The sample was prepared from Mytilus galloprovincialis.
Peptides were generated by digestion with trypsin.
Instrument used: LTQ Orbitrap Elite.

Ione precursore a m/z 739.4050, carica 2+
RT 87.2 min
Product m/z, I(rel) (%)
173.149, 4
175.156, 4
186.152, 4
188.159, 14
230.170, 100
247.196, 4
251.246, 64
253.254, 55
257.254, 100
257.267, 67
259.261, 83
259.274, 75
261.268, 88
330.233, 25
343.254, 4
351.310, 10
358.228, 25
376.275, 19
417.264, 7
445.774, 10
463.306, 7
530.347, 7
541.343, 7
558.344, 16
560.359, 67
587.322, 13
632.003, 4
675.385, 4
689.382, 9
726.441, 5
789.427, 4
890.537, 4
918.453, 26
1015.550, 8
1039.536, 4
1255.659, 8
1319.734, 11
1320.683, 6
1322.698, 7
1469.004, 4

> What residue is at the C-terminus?
The residue is lysine (K).

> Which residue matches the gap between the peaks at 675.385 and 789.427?
Difference 114.042, in line with asparagine (N) (residue mass 114.043).

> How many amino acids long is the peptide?
9 residues long.

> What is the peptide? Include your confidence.
(tmt)-QSLMNDPSK(tmt)
Assignment confidence: very strong, 99%
Next best: nothing close

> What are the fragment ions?
- tag ion, 230.17
- a1, 330.23
- b1, 358.23
- y1, 376.28
- a2, 417.26
- y2, 463.31
- a3, 530.35
- b3, 558.34
- y3, 560.36
- y4, 675.39
- b4, 689.38
- y5, 789.43
- b6, 918.45
- y7-H2O, 1015.55

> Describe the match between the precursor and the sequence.
Since the calculated m/z is 739.4079, the error works out to -3.9 ppm.